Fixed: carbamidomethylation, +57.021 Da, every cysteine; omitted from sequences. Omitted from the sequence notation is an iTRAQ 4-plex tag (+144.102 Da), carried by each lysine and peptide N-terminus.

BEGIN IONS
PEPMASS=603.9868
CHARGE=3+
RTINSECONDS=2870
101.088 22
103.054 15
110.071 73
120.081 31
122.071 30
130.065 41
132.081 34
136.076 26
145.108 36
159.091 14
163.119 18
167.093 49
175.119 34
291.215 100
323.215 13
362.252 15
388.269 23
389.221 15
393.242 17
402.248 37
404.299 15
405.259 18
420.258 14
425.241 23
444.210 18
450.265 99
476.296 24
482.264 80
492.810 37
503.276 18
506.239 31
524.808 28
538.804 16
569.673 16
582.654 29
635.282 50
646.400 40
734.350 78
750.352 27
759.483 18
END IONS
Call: VKEGM[+15.9949]NIVEAMER
Match confidence: 0.99
Mods: oxidation on M5
Elemental formula: C70[13C]6H132N20[15N]2O24S2
Theoretical neutral mass: 1808.9368 Da
Precursor error: +1.0 ppm
Cleavages seen: 7 of 12
From protein: Peptidyl-prolyl cis-trans isomerase A (PPIA, P62937)
Taxon: Homo sapiens
Neutral mass: 1808.939 Da
Order not fixed by the main ion series: V1-E3, G4-M5, A10-E12
Fragment annotation: 145.108 (whole tag), 175.119 (y1), 323.215 (b3++), 425.241 (b5++), 482.264 (b6++), 506.239 (y4), 538.804 (b7++), 582.654 (parent-CH4SO+++), 635.282 (y5), 734.350 (y6)

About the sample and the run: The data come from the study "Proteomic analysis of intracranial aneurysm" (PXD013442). Species sampled: Homo sapiens. Pooled tissue disrupted in liquid nitrogen, lysed in 0.5% SDS/100 mM TEAB, BCA assay; serum pooled and depleted with MARS-14 column; iTRAQ labelling; LC-MS/MS on LTQ Orbitrap. The sample: material: brain vessel tissue; groups in itraq mix: control and three intracranial aneurysm subgroups (pooled). Digestion of the proteins employed trypsin. The spectra come from LTQ Orbitrap, and fragmentation was by HCD.